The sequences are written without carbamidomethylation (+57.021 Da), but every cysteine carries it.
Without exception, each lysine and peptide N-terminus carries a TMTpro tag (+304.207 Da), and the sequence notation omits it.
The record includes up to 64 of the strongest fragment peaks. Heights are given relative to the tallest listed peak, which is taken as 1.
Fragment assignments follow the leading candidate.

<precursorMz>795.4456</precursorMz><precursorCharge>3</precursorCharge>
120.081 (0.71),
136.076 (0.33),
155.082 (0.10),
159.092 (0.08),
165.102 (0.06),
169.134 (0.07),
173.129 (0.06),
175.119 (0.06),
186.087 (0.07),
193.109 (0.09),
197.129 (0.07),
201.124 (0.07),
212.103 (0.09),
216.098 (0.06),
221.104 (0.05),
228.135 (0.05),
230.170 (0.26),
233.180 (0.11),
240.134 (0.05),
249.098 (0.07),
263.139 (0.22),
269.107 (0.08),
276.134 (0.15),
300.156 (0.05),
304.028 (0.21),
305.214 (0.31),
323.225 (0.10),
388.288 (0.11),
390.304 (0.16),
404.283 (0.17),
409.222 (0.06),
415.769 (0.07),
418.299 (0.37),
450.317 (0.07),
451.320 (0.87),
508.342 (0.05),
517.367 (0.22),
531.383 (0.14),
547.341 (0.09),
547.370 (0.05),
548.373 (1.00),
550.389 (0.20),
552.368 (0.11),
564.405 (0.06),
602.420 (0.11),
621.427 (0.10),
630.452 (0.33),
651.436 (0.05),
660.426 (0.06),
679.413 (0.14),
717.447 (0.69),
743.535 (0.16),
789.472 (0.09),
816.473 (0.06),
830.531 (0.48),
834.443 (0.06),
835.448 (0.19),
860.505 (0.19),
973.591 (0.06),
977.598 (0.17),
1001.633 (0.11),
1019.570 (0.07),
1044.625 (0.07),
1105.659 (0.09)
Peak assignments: 451.32 is y1 +K, 548.37 is y2 +P, 679.41 is y3 +M, 816.47 is y4 +H, 834.44 is y11(2+), 418.30 is b1 +I, 531.38 is b2 +I, 602.42 is b3 +A, 717.45 is b4 +D, 830.53 is b5 +I, 977.60 is b6 +F, 1105.66 is b7 +Q, 390.30 is a1, 269.11 is internal HM, 276.13 is internal FQ, 300.16 is internal IAD, 120.08 is immonium F, 136.08 is immonium Y, 305.21 is intact tag
Proposed peptide: IIADIFQYTAQHMPK
Probability: 0.99
Modified residues: only the fixed ones
Mass error: -2.9 ppm
Backbone bonds with an ion: 11 of 14
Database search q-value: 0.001
Source protein: Methylmalonyl-CoA mutase, mitochondrial (Mmut, D3ZKG1)
Protein positions: 324-338
Protein's organism: Rattus norvegicus
Order taken from the database: Y8-Q11

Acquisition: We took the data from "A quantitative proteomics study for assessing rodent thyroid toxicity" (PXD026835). The sample is from Rattus norvegicus. Sample details: strain: Wistar (RjHan:WI), male; material: liver; fraction: 1. Enzymatic digestion was performed using trypsin. Instrument = Q Exactive HF; fragmentation = HCD.